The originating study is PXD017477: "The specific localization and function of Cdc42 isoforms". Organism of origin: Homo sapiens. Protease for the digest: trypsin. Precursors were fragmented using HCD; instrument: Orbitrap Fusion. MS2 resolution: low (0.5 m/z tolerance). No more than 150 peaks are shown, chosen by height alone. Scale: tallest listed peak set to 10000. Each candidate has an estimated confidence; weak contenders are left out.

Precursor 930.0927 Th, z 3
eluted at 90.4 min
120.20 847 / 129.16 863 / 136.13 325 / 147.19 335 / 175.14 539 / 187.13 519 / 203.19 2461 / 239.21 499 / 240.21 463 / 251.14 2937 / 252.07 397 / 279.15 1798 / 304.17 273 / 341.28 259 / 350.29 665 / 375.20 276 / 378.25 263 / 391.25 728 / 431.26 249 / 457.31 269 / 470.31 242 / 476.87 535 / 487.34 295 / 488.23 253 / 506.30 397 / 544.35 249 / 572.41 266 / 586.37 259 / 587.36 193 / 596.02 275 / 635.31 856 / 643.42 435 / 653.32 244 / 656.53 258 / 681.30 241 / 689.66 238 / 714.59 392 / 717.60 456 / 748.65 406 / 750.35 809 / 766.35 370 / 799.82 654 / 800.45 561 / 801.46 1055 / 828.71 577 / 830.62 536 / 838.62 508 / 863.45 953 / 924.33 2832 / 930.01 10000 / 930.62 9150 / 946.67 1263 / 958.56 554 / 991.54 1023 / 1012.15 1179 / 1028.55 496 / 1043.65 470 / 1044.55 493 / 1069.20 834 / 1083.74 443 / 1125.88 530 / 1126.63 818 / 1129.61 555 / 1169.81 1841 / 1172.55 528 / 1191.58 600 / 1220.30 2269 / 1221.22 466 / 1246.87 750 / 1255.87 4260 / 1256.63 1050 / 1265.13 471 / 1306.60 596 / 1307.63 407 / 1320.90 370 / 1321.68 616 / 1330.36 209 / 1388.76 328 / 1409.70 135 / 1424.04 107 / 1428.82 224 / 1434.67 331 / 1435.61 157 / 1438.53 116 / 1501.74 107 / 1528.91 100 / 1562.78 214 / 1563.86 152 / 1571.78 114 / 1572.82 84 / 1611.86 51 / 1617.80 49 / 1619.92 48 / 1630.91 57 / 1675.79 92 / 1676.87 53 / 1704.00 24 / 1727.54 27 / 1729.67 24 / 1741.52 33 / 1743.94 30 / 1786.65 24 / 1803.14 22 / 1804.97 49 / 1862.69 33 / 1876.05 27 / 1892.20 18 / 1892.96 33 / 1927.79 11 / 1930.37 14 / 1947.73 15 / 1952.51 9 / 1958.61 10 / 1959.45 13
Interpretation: FMATSDLMSELQKDSIQLDEDSER
Certainty: 0.99
Modifications: none | Elemental formula: C115H186N30O46S2 | Mass error: -0.6 ppm | Bond coverage: 21 of 23 | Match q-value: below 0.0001 | Species: Homo sapiens | Measured neutral mass: 2787.256 Da | Stretches of unproven order: F1-M2, S15-I16
Assigned peaks: 120.20: F immonium, 175.14: y1, 251.14: a2, 279.15: b2, 304.17: y2, 350.29: b3, 391.25: y3, 506.30: y4, 635.31: y5, 653.32: b6, 750.35: y6, 766.35: b7, 799.82: b14++, 838.62: y14++, 863.45: y7, 924.33: p-H2O+++, 946.67: y16++, 991.54: y8, 1012.15: y17++, 1125.88: y19++, 1169.81: y20++, 1191.58: y10, 1220.30: y21++, 1246.87: y22-H2O++, 1255.87: y22++, 1306.60: y11, 1434.67: y12, 1435.61: y12 iso1, 1562.78: y13, 1563.86: y13 iso1, 1675.79: y14, 1676.87: y14 iso1, 1804.97: y15